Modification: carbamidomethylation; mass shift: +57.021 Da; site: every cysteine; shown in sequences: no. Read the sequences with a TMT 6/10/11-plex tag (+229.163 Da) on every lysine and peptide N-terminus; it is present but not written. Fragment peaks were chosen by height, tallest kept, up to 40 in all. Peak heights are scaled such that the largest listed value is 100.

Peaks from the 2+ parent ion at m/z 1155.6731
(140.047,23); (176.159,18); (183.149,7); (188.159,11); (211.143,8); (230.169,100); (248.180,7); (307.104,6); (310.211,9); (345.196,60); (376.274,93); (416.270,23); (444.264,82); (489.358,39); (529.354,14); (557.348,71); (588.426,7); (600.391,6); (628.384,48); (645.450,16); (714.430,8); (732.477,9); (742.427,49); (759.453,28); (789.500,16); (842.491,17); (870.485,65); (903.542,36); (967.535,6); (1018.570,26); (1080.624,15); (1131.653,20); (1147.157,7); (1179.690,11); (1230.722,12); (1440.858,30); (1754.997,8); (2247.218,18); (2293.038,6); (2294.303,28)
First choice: DVIANQPIVIDNGSGVIK (confident)
Calculated mass: 2309.3360 Da
Mass error: -1.9 ppm
Share of listed intensity explained: 86%
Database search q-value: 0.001
Precursor neutral mass: 2309.332 Da
Peptide ends: one end was not made by the enzyme
Residues the ladder does not order: none
What each peak is: internal PI-CO (183.149), internal PI (211.143), cleaved tag (230.169), internal PIV (310.211), b1 (345.196), y1 (376.274), a2 (416.270), b2 (444.264), y2 (489.358), a3 (529.354), b3 (557.348), y3 (588.426), a4 (600.391), b4 (628.384), y4 (645.450), a5 (714.430), y5 (732.477), b5 (742.427), y6 (789.500), a6 (842.491), b6 (870.485), y7 (903.542), b7 (967.535), y8 (1018.570), b8 (1080.624), y9 (1131.653), prec-NH3^2 (1147.157), b9 (1179.690), y10 (1230.722), y12 (1440.858)

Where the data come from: This sample is of Nematostella vectensis origin. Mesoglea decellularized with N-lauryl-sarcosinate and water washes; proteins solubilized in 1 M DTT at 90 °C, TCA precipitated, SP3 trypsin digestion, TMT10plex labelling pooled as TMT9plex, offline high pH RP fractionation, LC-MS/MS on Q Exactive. Recorded for this sample: material: decellularized mesoglea (extracellular matrix). Proteolysis: trypsin. The mass spectrometer used for acquisition was Q Exactive.